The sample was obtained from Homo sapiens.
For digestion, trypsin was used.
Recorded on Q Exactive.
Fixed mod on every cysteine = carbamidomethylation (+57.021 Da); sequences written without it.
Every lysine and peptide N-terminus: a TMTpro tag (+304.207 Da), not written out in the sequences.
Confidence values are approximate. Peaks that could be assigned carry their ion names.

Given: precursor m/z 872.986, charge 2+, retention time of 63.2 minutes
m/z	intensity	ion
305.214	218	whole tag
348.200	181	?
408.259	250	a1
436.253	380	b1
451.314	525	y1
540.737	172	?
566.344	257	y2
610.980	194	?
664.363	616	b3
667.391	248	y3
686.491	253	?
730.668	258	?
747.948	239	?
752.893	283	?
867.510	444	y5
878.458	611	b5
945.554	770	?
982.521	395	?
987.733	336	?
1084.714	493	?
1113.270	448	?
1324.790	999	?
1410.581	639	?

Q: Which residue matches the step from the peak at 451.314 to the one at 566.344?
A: Observed 115.030, residue mass 115.027, matched to aspartate (D).

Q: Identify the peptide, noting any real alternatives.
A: MIDVDSLTDK 99%

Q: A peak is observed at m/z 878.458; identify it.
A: The ion b5 gives the peak at m/z 878.458; it corresponds to the first 5 residues (MIDVD), charge 1+.